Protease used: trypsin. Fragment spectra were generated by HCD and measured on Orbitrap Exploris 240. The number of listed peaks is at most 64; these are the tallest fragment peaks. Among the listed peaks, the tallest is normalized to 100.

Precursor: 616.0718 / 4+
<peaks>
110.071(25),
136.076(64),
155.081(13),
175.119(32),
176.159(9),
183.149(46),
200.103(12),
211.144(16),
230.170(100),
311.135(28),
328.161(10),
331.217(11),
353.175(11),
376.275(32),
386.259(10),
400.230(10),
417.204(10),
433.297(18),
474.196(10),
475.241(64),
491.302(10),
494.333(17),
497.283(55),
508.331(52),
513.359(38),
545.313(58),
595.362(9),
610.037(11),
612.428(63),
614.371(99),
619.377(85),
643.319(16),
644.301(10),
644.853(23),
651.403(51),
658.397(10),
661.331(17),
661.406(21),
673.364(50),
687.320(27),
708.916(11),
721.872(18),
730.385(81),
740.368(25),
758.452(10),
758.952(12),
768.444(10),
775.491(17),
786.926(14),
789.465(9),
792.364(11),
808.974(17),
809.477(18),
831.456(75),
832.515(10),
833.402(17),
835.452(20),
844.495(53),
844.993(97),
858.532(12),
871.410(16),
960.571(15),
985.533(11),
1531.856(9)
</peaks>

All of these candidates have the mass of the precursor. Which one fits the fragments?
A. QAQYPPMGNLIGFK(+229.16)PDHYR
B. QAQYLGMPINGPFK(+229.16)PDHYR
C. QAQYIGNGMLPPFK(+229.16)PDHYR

Option: B; peptide: QAQYLGMPINGPFK(+229.16)PDHYR. Number of matched b and y ions: 5 for A, 12 for B and 7 for C.

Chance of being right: 99%
Peak assignments:
mz,ion
175.119,y1
475.241,y3
687.320,y5
644.853,y8++
673.364,y9++
730.385,y10++
786.926,y11++
835.452,y12++
200.103,b2
328.161,b3
661.331,b6
792.364,b7
721.872,y10-NH3++
311.135,b3-NH3
474.196,b4-NH3
643.319,b6-H2O
644.301,b6-NH3
871.410,b8-H2O
110.071,Imm-H
136.076,Imm-Y
230.170,whole tag